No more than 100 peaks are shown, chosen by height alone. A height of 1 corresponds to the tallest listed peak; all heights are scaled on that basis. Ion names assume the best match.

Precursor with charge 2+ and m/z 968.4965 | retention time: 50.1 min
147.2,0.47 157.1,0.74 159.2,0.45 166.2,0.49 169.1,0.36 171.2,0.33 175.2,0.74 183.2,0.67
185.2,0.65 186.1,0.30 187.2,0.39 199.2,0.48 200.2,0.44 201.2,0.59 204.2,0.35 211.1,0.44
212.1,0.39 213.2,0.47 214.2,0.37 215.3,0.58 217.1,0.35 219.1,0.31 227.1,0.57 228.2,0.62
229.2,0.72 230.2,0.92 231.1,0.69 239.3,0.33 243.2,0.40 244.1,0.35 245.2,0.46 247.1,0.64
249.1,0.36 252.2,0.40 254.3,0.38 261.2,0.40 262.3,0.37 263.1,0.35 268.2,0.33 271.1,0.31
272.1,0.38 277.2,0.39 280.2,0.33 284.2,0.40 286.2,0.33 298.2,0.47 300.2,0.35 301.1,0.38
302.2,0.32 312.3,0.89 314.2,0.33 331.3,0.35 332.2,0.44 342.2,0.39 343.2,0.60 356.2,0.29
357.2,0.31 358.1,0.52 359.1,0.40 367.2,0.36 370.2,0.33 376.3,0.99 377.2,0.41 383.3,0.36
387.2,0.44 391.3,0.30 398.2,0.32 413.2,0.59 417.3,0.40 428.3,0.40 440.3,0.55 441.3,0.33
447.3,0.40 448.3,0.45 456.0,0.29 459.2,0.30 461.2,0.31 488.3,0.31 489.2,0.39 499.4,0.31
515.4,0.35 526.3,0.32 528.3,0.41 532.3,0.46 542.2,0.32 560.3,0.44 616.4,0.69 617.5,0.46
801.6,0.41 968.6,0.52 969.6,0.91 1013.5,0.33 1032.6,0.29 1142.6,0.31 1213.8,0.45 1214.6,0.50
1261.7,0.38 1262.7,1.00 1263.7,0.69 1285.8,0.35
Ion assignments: 175.2 = y1; 219.1 = a2; 247.1 = b2; 376.3 = b3; 488.3 = y5; 801.6 = y8; 1013.5 = y10; 1142.6 = y11; 1213.8 = y12
What it could be:
1) VM(ox)EYLAAEVLELAGNAAR: likely

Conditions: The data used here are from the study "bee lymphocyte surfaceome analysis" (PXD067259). The biological material was derived from Apis mellifera. Sample conditions: material: hemocytes; extract: cell-surface tryptic shaving peptides. Proteins were cut into peptides with trypsin. The mass spectrometer used was Orbitrap Exploris 240, with HCD as the fragmentation method. Fragment m/z values are accurate only to about 0.5.